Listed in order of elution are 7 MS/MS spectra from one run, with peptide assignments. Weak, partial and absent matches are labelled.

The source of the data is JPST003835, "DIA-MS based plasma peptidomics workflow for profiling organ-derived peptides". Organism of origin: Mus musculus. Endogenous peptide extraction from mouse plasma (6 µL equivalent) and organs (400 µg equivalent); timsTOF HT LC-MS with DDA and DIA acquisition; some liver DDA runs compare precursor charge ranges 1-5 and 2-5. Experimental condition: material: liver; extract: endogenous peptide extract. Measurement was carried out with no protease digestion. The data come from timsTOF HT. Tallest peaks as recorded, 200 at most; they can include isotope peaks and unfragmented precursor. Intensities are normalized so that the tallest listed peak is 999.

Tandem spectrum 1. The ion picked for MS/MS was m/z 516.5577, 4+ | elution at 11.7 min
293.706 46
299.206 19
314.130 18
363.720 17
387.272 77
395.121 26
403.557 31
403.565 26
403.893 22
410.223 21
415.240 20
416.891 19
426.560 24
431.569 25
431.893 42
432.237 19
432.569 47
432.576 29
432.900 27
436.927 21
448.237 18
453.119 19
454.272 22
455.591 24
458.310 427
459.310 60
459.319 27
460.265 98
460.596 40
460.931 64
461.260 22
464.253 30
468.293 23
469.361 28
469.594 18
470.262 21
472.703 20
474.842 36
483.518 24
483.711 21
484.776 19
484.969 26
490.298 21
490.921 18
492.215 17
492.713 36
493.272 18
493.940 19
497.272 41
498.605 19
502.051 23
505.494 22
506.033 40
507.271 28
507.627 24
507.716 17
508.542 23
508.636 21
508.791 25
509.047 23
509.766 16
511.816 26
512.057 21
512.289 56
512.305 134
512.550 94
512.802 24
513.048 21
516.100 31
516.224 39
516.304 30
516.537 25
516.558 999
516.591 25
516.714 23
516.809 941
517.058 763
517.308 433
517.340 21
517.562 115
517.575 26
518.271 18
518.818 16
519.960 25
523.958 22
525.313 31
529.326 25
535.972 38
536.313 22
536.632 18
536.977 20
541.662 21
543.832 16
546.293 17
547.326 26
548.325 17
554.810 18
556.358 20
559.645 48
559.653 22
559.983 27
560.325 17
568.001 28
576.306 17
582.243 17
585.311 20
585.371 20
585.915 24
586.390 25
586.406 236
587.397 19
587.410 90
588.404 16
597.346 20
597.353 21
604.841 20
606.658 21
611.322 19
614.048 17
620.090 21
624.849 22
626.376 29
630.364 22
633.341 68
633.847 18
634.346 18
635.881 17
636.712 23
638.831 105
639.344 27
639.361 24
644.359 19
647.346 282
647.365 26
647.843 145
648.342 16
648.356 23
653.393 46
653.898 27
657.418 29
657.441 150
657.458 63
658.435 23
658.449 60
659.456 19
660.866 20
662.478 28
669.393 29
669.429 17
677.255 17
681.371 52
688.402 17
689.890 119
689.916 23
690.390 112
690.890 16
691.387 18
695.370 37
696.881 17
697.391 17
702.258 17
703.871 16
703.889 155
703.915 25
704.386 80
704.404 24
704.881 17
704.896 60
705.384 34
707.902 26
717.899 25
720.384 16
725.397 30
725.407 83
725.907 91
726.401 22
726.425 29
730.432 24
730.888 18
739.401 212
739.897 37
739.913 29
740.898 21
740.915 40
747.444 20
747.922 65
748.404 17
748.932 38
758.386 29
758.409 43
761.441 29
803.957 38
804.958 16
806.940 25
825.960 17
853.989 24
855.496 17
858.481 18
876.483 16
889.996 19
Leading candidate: RLSVSSQHRGQGIAKALVR, 99%
Annotation:
  293.706 y5^2+
  387.272 y3
  431.893 b12^3+
  448.237 b8^2+
  458.310 y4
  459.310 y4 iso1
  469.594 b13^3+
  493.272 b14^3+
  507.627 y14^3+
  512.057 p-H2O^4+
  512.305 p-NH3^4+
  516.558 p^4+
  516.809 p^4+ iso1
  517.058 p^4+ iso2
  517.308 p^4+ iso3
  525.313 b5-H2O
  535.972 b15^3+
  536.632 y15^3+
  546.293 b10-NH3^2+
  554.810 b10^2+
  559.645 b16^3+
  559.983 b16^3+ iso1
  586.406 y5
  587.410 y5 iso1
  597.346 b17^3+
  630.364 b6
  638.831 b12-NH3^2+
  647.346 b12^2+
  647.843 b12^2+ iso1
  648.342 b12^2+ iso2
  653.393 y12^2+
  653.898 y12^2+ iso1
  657.441 y6
  658.449 y6 iso1
  659.456 y6 iso2
  688.402 p^3+
  695.370 b13-NH3^2+
  703.889 b13^2+
  704.386 b13^2+ iso1
  730.888 b14-NH3^2+
  739.401 b14^2+
  739.897 b14^2+ iso1
  758.409 b7
  853.989 y16^2+

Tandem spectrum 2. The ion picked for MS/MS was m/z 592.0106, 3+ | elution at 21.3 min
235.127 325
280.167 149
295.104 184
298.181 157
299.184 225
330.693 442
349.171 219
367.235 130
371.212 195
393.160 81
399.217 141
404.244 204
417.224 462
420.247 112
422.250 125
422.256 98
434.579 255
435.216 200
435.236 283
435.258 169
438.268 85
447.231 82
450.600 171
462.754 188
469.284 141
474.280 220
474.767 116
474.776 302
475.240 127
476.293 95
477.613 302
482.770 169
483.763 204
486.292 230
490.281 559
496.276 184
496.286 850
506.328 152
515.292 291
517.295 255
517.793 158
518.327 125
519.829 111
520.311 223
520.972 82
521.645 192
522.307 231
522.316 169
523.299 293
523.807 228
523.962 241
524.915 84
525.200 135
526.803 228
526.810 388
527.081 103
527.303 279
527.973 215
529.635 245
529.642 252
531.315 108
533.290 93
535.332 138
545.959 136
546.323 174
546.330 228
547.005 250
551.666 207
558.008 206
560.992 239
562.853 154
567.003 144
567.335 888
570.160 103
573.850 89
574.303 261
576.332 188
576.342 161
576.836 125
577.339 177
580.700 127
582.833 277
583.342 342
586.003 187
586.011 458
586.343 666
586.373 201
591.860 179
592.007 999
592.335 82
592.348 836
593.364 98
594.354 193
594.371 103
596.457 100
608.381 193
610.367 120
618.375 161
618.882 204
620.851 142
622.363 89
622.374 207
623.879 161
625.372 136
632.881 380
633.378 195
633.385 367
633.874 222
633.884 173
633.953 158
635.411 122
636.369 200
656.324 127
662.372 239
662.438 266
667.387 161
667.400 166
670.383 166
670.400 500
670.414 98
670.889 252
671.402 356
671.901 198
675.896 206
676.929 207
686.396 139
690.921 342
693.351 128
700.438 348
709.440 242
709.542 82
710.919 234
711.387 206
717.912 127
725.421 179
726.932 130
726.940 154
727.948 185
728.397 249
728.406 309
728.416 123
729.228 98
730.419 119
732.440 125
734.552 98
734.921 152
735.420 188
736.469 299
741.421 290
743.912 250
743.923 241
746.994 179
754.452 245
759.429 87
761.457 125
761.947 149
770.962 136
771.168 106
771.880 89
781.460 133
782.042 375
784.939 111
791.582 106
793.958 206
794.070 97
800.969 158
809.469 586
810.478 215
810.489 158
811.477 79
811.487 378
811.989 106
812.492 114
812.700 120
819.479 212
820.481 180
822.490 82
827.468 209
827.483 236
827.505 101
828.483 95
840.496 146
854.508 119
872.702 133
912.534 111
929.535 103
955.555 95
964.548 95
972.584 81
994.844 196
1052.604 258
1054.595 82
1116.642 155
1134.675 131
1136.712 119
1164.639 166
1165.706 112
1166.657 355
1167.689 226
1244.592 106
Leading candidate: HPSLPPVVHTVHGKVLG, 90%
Annotation:
  417.224 b4-H2O
  435.236 b4
  474.280 y9^2+
  482.770 b9^2+
  515.292 y10-NH3^2+
  533.290 b10^2+
  546.323 y16^3+
  582.833 b11^2+
  586.003 p-H2O^3+
  586.343 p-NH3^3+
  610.367 y6
  670.400 y13^2+
  709.440 y7
  726.940 y14^2+
  728.406 b7
  734.921 b14-H2O^2+
  735.420 b14-NH3^2+
  743.923 b14^2+
  761.457 y15-H2O^2+
  761.947 y15-NH3^2+
  784.939 b15-NH3^2+
  809.469 b8-H2O
  810.478 b8-H2O iso1
  810.489 y8
  811.477 b8-H2O iso2
  827.483 b8
  828.483 b8 iso1
  929.535 y9-H2O
  964.548 b9
  1164.639 b11

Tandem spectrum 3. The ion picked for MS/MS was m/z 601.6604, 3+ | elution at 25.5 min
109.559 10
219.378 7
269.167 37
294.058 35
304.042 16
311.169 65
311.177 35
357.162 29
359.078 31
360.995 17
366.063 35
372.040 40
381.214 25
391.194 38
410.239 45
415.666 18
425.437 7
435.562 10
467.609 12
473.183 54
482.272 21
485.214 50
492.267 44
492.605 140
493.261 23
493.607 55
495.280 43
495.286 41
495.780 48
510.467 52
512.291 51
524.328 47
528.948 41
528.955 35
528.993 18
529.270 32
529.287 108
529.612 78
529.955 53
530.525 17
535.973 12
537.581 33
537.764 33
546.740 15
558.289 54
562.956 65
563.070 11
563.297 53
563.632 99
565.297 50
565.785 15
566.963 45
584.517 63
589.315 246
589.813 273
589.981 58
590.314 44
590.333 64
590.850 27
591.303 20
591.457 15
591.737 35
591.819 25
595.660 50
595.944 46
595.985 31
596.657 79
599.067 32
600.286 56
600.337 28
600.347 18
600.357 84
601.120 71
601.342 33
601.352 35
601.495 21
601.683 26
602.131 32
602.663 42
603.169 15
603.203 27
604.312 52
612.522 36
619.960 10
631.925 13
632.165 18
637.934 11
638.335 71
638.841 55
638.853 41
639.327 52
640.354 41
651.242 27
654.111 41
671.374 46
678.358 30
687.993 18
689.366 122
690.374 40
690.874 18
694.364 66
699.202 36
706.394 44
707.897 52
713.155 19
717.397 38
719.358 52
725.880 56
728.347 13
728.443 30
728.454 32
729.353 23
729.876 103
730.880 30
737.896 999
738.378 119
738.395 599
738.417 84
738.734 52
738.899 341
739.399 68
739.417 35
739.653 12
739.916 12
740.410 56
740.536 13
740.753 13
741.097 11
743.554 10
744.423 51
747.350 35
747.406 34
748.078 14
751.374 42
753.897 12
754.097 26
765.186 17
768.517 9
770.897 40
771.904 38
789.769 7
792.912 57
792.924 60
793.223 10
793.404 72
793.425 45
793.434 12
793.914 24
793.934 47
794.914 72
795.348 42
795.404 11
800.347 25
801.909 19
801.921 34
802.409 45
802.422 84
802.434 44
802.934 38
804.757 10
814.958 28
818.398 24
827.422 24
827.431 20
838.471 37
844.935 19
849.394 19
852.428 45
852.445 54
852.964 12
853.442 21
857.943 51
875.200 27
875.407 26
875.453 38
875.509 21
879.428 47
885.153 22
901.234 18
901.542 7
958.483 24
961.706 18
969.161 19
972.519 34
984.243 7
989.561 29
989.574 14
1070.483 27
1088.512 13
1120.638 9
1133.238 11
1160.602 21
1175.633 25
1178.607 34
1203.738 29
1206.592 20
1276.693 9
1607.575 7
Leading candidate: VTQPTVGMNFKTPRGAV, 99%
Annotation:
  311.169 b3-H2O
  482.272 y5-NH3
  492.267 y14^3+
  495.280 y9^2+
  495.780 y9^2+ iso1
  589.315 y11^2+
  589.813 y11^2+ iso1
  590.314 y11^2+ iso2
  595.660 p-H2O^3+
  595.985 p-NH3^3+
  638.853 y12^2+
  689.366 y13^2+
  728.443 y7
  737.896 y14^2+
  738.395 y14^2+ iso1
  738.899 y14^2+ iso2
  739.399 y14^2+ iso3
  770.897 b14-NH3^2+
  792.924 y15-H2O^2+
  793.404 y15-NH3^2+
  793.425 y15-H2O^2+ iso1
  793.934 y15-H2O^2+ iso2
  801.921 y15^2+
  852.445 y16^2+
  875.509 y8
  972.519 y9-NH3
  989.561 y9
  1160.602 y11-NH3
  1276.693 y12

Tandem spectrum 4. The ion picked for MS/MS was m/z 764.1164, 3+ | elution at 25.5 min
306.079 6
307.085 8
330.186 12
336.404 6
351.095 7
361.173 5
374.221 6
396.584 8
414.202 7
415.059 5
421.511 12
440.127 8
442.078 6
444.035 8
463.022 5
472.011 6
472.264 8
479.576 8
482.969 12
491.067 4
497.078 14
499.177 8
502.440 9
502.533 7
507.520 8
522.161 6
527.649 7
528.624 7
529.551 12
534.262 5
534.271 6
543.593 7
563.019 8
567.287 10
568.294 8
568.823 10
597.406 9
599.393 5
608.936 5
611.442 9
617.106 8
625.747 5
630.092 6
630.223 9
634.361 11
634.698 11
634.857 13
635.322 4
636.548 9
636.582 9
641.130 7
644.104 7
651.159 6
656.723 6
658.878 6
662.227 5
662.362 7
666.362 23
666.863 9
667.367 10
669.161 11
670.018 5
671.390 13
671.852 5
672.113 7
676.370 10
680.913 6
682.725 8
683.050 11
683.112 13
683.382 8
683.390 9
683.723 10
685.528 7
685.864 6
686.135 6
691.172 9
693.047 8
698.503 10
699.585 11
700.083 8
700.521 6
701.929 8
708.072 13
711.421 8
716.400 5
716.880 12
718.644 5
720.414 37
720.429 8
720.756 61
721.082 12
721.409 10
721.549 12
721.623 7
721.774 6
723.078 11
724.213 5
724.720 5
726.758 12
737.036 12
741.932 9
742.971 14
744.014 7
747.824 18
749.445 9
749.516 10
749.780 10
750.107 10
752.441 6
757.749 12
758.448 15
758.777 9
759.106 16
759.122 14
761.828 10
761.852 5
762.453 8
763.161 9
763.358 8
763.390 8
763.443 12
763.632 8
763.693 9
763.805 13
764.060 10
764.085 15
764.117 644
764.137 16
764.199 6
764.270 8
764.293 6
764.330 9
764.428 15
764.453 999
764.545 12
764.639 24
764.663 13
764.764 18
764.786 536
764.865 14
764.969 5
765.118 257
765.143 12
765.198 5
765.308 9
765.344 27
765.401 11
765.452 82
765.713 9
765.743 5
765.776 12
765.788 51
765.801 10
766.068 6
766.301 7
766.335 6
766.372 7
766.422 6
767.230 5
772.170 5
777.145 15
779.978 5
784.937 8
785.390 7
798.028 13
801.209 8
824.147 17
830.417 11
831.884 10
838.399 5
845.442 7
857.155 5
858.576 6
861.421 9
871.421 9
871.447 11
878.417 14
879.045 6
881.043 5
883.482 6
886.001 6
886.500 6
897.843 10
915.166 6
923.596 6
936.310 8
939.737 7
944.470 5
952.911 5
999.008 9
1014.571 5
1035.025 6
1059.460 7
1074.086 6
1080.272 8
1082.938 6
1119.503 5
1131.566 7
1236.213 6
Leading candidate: RVYDKVQNEAKTPLKKFLL, 60%
Annotation:
  534.271 b4
  662.362 b5
  666.362 b11^2+
  666.863 b11^2+ iso1
  667.367 b11^2+ iso2
  716.880 b12^2+
  758.448 p-NH3^3+
  758.777 p-NH3^3+ iso1
  759.106 p-NH3^3+ iso2
  764.117 p^3+
  858.576 y7
  879.045 y15^2+
  886.001 b15^2+
  886.500 b15^2+ iso1
  1014.571 b17-H2O^2+

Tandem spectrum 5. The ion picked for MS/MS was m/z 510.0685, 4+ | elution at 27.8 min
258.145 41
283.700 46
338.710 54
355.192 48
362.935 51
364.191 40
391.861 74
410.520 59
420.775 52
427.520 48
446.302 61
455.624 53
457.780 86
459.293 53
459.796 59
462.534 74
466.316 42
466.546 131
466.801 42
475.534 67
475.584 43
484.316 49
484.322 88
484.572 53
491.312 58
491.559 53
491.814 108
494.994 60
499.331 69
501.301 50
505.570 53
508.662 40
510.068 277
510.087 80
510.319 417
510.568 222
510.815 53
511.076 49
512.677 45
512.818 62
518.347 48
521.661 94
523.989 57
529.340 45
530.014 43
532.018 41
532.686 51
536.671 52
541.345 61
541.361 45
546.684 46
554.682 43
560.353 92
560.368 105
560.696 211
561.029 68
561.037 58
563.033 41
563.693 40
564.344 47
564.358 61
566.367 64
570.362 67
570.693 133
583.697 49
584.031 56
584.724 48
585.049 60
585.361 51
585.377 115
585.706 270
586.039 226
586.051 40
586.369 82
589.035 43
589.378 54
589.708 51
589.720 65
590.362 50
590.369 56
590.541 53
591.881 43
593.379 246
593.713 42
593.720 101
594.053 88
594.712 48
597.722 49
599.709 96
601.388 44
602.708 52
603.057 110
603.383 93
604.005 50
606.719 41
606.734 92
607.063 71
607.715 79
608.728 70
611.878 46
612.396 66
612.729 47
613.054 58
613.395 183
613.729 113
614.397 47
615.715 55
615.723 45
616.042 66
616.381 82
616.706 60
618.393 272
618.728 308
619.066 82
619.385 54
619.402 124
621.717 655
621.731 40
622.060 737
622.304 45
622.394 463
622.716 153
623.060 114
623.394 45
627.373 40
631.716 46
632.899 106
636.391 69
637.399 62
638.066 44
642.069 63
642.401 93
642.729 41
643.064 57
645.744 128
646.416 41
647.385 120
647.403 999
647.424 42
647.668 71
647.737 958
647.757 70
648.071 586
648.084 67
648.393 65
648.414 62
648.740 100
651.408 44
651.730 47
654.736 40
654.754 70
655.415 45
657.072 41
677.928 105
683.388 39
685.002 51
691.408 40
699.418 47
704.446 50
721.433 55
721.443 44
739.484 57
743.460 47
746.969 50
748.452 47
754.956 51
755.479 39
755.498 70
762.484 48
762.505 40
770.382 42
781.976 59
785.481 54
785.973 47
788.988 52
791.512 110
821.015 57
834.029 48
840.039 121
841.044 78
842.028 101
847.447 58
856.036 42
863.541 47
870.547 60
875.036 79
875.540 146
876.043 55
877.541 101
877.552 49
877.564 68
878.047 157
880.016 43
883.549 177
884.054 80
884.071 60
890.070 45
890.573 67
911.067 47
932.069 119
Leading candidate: PSVALKSPRLRRVFVVGVG, 99%
Annotation:
  258.145 int. SVA
  355.192 b4
  505.570 p-H2O^4+
  510.068 p^4+
  510.319 p^4+ iso1
  510.568 p^4+ iso2
  510.815 p^4+ iso3
  523.989 y14^3+
  536.671 b14^3+
  585.361 y16^3+
  602.708 b16^3+
  603.383 b11^2+
  618.393 y17^3+
  618.728 y17^3+ iso1
  619.066 y17^3+ iso2
  619.402 y17^3+ iso3
  621.717 b17^3+
  647.403 y18^3+
  647.737 y18^3+ iso1
  648.071 y18^3+ iso2
  654.754 b18^3+
  677.928 y12^2+
  721.433 y13^2+
  785.481 y14^2+
  842.028 y15^2+
  877.541 y16^2+
  878.047 y16^2+ iso1
  932.069 b17^2+

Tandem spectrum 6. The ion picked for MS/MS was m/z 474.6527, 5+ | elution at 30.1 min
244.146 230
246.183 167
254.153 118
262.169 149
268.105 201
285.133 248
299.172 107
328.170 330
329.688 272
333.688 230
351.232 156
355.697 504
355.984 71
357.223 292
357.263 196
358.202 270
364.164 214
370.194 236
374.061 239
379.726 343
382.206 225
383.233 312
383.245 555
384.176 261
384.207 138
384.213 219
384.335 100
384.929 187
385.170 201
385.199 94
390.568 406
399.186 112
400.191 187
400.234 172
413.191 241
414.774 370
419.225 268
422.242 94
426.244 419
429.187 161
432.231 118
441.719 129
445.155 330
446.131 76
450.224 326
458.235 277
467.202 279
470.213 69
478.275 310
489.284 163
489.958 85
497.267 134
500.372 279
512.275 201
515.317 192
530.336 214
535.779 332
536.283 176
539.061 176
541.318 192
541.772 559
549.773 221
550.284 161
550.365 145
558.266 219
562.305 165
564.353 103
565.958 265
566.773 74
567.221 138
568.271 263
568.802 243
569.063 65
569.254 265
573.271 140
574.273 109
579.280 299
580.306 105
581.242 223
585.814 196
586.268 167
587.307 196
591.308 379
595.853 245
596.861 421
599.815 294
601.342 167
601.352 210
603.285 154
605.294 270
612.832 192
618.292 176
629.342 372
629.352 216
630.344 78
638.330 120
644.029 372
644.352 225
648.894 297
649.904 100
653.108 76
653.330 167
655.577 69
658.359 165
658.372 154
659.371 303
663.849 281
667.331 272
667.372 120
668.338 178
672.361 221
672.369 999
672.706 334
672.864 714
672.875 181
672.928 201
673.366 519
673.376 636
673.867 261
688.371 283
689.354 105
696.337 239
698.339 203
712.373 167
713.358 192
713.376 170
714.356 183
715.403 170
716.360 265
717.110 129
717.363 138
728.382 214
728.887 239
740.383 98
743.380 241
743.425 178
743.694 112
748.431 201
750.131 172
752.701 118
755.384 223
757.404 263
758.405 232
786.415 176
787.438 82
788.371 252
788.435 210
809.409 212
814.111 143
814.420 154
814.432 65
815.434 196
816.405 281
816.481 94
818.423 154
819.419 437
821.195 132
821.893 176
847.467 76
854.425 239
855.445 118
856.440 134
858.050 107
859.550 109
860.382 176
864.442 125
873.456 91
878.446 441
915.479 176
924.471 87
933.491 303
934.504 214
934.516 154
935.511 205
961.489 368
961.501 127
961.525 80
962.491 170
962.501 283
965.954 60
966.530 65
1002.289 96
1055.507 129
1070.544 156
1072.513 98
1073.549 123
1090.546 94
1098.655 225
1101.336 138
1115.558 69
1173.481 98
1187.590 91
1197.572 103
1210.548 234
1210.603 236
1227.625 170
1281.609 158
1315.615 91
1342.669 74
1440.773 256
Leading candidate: PSKPSTGGWQPLRFDGGAFHVK, 90%
Annotation:
  246.183 y2
  328.170 b7^2+
  329.688 y6^2+
  358.202 y7^2+
  383.245 y3
  497.267 b5
  580.306 b6-H2O
  591.308 y16^3+
  601.352 y5
  658.372 y6
  663.849 y12-NH3^2+
  672.361 y12^2+
  688.371 b13-NH3^2+
  712.373 b8
  715.403 y7
  819.419 b15-NH3^2+
  856.440 b16^2+
  1115.558 y10-H2O

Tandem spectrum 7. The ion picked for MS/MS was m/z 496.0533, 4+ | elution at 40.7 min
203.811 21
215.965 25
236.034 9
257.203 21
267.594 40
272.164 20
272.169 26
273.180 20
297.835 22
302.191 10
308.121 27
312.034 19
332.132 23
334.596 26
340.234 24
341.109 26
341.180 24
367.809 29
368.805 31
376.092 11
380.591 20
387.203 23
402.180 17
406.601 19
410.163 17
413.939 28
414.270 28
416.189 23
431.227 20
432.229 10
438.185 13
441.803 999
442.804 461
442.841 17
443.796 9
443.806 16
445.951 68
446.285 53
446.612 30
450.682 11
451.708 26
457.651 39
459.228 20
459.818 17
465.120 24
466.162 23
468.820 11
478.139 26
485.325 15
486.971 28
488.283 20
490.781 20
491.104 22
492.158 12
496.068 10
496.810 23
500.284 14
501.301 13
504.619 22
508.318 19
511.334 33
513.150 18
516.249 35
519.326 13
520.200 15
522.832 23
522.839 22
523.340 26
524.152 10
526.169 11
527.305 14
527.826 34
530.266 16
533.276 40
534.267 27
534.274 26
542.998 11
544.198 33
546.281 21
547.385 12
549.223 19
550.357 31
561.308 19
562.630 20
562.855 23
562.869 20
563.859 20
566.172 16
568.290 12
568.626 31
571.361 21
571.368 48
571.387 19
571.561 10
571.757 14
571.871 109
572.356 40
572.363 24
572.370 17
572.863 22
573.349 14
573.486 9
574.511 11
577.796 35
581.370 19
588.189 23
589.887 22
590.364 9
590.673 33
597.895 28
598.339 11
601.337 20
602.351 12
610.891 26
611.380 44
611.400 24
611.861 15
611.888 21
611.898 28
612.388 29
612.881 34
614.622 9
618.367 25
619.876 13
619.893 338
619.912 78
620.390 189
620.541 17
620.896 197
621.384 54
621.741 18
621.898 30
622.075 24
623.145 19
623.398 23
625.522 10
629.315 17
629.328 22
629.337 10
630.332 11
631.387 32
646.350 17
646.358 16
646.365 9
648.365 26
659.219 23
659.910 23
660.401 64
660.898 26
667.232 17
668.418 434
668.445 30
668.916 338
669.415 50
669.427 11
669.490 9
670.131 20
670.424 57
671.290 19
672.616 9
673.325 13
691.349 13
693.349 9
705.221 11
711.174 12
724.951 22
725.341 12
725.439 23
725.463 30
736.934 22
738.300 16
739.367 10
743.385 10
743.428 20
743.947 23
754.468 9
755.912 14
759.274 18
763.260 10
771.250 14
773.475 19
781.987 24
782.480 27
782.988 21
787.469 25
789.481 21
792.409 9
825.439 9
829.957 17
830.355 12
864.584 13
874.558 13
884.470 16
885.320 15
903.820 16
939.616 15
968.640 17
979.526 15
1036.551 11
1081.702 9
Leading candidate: TGLFNLPPPYKLRLVPR, 99%
Annotation:
  272.164 b3
  272.169 y2
  432.229 int. GLFN
  445.951 y11^3+
  446.285 y11^3+ iso1
  516.249 b5-NH3
  522.839 y8^2+
  523.340 y8^2+ iso1
  533.276 b5
  562.855 y9-NH3^2+
  571.361 y9^2+
  611.380 y10-NH3^2+
  618.367 a6
  619.893 y10^2+
  620.390 y10^2+ iso1
  620.896 y10^2+ iso2
  623.398 y5-NH3
  629.328 b6-NH3
  630.332 b6-NH3 iso1
  646.358 b6
  659.910 y11-NH3^2+
  668.418 y11^2+
  668.916 y11^2+ iso1
  669.415 y11^2+ iso2
  724.951 y12^2+
  773.475 y13-NH3^2+
  781.987 y13^2+
  864.584 y7-NH3